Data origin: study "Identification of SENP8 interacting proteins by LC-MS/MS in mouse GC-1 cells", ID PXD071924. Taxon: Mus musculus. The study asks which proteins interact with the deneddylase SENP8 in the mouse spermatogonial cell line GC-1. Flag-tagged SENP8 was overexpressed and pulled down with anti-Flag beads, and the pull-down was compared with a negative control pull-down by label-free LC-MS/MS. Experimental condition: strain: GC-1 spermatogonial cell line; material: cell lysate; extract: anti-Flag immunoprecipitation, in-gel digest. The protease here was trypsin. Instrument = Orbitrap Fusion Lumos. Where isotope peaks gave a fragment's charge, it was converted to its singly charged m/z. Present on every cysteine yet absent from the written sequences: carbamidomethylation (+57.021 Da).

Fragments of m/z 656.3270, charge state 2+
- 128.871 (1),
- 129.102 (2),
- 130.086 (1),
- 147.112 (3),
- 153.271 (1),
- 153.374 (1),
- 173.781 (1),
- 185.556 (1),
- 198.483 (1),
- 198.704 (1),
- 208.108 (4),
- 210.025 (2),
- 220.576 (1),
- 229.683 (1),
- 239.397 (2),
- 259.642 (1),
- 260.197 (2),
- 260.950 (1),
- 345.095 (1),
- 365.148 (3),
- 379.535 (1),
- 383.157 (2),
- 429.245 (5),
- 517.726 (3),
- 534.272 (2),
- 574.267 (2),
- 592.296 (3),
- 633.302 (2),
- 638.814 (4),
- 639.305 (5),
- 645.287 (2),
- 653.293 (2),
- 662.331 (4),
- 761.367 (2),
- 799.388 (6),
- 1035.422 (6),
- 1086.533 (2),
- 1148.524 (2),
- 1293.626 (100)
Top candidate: QPSSLHQCNLK, probability 99%
Mods: only the fixed ones
Chemical formula: C54H90N18O18S
Cleavages seen: 7 of 10
From protein: Shugoshin 2A (Sgo2a, Q7TSY8)
Residues: 195-205
Taxon: Mus musculus
Residues the ladder does not order: S3-L5, C8-N9
Peak annotations: y1 = 147.112, y2 = 260.197, y4 = 534.272, y5 = 662.331, y6 = 799.388, y9 = 1086.533, y10 2+ = 592.296, y1-H2O = 129.102, y1-NH3 = 130.086, b2-H2O = 208.108, b4-NH3 = 383.157, b6-NH3 = 633.302, b7-NH3 = 761.367, b9-NH3 = 1035.422, b9-H2O 2+ = 517.726, b10-NH3 = 1148.524, b10-H2O 2+ = 574.267